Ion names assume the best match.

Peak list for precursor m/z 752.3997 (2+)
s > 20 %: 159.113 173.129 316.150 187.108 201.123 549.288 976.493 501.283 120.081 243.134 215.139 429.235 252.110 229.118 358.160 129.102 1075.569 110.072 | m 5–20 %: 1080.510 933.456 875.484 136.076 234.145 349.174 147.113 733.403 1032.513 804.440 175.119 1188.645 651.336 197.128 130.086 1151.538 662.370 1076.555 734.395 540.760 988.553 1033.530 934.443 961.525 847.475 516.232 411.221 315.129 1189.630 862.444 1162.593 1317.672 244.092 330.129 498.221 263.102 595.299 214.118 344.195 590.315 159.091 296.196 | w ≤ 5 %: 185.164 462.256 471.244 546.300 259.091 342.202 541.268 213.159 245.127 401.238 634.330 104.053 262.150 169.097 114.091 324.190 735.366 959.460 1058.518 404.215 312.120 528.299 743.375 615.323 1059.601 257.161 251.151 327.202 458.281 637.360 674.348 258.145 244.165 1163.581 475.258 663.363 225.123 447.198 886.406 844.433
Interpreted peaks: y1+ +K (147.113), y2+ +S (234.145), y3+ +D (349.174), y4+ +I (462.256), y5+ +S (549.288), y6+ +I (662.370), y7+ +A (733.403), y8+ +E (862.444), y9+ +N (976.493), y10+ +V (1075.569), y11+ +L (1188.645), y12+ +E (1317.672), b2+ +SV (187.108), b3+ +E (316.150), b4+ +L (429.235), b5+ +V (528.299), y1-H2O+ (129.102), y1-NH3+ (130.086), y8-H2O+ (844.433), y9-NH3+ (959.460), b2-H2O+ (169.097), b4-H2O+ (411.221), a2+ (159.113), a4+ (401.238), internal-NEA (315.129), internal-VEL-H2O (324.190), internal-LVN (327.202), internal-VEL (342.202)
Proposed sequence: SVELVNEAISIDSK 99%
Precursor error: +1.4 ppm; Matched intensity: 41%; Bond coverage: 12 of 13; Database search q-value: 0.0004; Observed mass: 1502.785 Da

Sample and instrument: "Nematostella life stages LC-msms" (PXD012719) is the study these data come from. The sample material stems from Nematostella vectensis. Proteins were subjected to digestion with trypsin. Acquired on Q Exactive with HCD.